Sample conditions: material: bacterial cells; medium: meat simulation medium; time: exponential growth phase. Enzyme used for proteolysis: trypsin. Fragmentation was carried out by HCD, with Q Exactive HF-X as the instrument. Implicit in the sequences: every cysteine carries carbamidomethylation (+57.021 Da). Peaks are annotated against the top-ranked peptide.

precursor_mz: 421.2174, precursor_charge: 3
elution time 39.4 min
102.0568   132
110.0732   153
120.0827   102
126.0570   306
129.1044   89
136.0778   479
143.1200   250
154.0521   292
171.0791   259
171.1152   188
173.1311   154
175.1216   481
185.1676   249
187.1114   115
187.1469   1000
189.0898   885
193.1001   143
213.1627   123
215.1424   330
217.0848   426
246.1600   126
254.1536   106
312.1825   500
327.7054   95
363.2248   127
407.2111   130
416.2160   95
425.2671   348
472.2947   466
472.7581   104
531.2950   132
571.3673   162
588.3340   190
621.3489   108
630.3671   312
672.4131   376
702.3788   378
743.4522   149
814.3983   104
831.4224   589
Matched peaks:
187.15 TL-CO internal
189.09 a2
831.42 y6
312.18 y2
175.12 y1
136.08 Imm-Y
217.08 b2
702.38 y5
425.27 y3
215.14 TL internal
588.33 y4
110.07 Imm-H
102.06 Imm-E
407.21 y6-H2O 2+
472.76 y7 2+
814.40 y6-NH3
416.22 y6 2+
ID: SETLENYIHR
ID confidence: very strong
Next best: none in contention
Modified residues: none
Chemical formula: C54H84N16O19
Calculated monoisotopic mass: 1260.6099 Da
Bond coverage: 8 of 9
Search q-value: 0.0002
From protein: Ribonuclease Y (rny, A0A1D2LR56)
Protein positions: 435-444
Species: Brochothrix thermosphacta
Residues whose order the peaks leave open: S1-E2